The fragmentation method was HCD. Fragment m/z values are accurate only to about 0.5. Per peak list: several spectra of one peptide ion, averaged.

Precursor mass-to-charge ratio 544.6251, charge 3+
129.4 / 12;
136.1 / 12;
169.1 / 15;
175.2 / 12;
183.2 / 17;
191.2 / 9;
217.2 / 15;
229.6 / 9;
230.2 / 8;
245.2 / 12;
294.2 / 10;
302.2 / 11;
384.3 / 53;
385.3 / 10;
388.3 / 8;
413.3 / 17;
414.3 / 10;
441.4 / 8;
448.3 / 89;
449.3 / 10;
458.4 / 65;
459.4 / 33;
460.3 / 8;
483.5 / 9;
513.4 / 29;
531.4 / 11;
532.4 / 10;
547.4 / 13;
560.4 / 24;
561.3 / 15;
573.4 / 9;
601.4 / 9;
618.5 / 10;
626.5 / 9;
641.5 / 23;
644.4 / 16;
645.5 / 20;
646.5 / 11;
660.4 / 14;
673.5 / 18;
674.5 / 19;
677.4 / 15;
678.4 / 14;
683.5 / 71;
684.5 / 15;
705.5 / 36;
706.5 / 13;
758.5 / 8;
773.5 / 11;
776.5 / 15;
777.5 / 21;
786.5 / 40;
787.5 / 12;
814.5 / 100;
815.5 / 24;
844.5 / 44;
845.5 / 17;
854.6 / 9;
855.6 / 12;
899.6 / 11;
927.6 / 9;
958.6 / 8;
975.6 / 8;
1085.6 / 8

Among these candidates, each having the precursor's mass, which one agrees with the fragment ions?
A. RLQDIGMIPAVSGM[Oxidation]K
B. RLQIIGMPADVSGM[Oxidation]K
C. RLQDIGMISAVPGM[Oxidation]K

C: RLQDIGMISAVPGM[Oxidation]K.

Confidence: very high, 99%
Explained peaks: y(2)+ 294.2, y(4)+ 448.3, y(5)+ 547.4, y(6)+ 618.5, y(7)+ 705.5, y(11)++ 560.4, b(4)+ 513.4, b(5)+ 626.5, b(6)+ 683.5, b(7)+ 814.5, b(8)+ 927.6, b(10)+ 1085.6, b(12)++ 641.5, y(6)-NH3+ 601.4, y(4)+ M+1 449.3, b(6)+ M+1 684.5, y(7)+ M+1 706.5, b(7)+ M+1 815.5